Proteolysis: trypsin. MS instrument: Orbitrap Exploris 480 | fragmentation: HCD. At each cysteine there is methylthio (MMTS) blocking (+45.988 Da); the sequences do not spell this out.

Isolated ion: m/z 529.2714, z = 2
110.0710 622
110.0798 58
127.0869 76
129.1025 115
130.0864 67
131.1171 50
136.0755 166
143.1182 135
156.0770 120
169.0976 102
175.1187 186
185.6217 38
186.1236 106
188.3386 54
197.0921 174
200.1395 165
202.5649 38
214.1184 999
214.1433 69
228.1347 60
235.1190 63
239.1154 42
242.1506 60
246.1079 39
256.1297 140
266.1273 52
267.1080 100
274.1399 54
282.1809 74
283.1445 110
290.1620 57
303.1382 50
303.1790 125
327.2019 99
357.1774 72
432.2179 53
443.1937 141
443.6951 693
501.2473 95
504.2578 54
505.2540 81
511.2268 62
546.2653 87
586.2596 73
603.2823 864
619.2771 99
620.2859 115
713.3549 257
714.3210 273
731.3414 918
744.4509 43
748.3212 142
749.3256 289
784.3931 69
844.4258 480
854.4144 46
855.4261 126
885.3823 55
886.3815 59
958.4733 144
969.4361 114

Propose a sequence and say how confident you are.
INVQGNEQR
Estimated confidence: 99%

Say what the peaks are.
175.1187: y1
303.1790: y2
432.2179: y3
546.2653: y4
603.2823: y5
731.3414: y6
228.1347: b2
327.2019: b3
586.2596: y5-17
714.3210: y6-17
200.1395: a2

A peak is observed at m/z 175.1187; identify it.
m/z 175.1187 represents y1, namely the last residue (R), charge 1+.

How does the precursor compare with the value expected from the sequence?
Compared with the calculated m/z (529.2729), the error amounts to -2.8 ppm.